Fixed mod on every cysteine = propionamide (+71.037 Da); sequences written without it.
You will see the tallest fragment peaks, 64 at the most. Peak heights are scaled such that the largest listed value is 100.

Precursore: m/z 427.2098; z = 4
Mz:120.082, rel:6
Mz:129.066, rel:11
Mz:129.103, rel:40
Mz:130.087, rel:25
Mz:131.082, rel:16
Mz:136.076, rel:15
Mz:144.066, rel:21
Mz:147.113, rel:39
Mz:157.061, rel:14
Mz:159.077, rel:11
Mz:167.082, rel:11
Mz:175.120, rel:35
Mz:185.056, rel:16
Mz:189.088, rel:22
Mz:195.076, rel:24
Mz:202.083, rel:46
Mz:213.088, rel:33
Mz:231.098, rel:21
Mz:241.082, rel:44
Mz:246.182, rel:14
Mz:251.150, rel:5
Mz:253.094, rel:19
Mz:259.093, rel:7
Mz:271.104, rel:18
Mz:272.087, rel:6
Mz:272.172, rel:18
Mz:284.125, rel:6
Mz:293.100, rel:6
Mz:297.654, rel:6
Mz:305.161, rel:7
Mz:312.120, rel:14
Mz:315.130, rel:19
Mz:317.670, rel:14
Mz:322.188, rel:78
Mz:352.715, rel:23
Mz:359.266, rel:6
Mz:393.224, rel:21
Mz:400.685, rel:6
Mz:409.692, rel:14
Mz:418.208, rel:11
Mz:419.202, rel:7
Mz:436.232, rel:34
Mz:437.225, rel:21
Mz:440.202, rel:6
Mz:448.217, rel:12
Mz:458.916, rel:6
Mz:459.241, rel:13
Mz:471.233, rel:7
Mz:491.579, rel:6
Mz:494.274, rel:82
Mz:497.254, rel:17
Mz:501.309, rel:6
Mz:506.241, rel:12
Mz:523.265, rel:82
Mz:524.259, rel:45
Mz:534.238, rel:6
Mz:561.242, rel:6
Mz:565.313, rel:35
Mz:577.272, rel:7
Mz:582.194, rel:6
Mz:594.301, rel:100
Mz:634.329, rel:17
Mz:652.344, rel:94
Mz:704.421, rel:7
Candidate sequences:
* DTDHGPQNHHAHLVK - probable
Modified residues: none; Formula: C72H108N26O23; Theoretical neutral mass: 1704.8081 Da; Precursor error: +1.2 ppm; Intensity explained: 14%; Protein: Cytosolic 10-formyltetrahydrofolate dehydrogenase (ALDH1L1, O75891); Residues: 743-757; Order not fixed by the main ion series: D1-T2, D3-H9, H10-H12
Explained peaks: [(147.113, "y1 +K"), (246.182, "y2 +V"), (359.266, "y3 +L"), (704.421, "y6 +HAH"), (352.715, "y6^2+"), (497.254, "y13^3+"), (129.103, "y1-H2O"), (130.087, "y1-NH3"), (189.088, "a2")]

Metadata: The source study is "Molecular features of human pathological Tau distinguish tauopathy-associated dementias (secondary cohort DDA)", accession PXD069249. The sample was prepared from Homo sapiens. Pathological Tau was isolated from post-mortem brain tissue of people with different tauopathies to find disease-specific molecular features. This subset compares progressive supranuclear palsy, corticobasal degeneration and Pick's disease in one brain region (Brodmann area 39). Recorded for this sample: material: brain tissue, Brodmann area 39; extract: sarkosyl-insoluble fraction; clinical group: progressive supranuclear palsy. Proteins were subjected to digestion with trypsin. The instrument was Q Exactive HF, and the fragmentation method was HCD.